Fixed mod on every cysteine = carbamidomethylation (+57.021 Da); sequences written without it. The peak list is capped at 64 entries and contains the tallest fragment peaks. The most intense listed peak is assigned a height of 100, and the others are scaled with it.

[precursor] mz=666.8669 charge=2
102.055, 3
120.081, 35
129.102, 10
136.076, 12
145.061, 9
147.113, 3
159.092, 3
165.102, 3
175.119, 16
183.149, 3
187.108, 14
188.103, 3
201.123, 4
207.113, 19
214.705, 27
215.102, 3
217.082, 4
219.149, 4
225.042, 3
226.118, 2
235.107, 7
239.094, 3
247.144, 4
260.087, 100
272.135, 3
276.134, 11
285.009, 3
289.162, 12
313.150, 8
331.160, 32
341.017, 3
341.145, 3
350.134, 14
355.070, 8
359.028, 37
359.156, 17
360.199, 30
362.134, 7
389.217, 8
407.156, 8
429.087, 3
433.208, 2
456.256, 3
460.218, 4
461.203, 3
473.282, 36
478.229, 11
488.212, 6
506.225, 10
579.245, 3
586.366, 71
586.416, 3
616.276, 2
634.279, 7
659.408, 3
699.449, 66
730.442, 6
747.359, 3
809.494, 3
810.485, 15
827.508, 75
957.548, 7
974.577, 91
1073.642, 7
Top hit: SGDVFQILLANR (leaning); alternatively SGDVFQLLLANR (doubtful)
The sequence fits with Ile and with Leu.
Peaks accounted for for the first candidate:
m/z 260.087: b3
m/z 974.577: y8
m/z 827.508: y7
m/z 586.366: y5
m/z 699.449: y6
m/z 473.282: y4
m/z 120.081: immonium F
m/z 331.160: a4
m/z 360.199: y3
m/z 359.156: b4
m/z 175.119: y1
m/z 810.485: y7-NH3
m/z 187.108: DV-CO internal
m/z 289.162: y2
m/z 276.134: FQ internal
m/z 478.229: a5
m/z 506.225: b5
m/z 145.061: b2
m/z 389.217: FQI internal
m/z 634.279: b6
m/z 957.548: y8-NH3
m/z 1073.642: y9
m/z 488.212: b5-H2O
m/z 247.144: VF internal
m/z 219.149: VF-CO internal
m/z 215.102: DV internal
m/z 272.135: y2-NH3
m/z 341.145: b4-H2O
m/z 456.256: y4-NH3
m/z 747.359: b7
m/z 616.276: b6-H2O

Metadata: Recorded for this sample: organism: microbial mat metagenome (Epsilon- and Gammaproteobacteria); material: filamentous microbial biofilm; setting: shallow-water marine gas vent, about 3 m depth; extract: total protein, Laemmli buffer and urea, in-gel trypsin digest; method: label-free nanoLC-MS/MS, C18, Q Exactive HF, data-dependent acquisition. Protease for the digest: trypsin.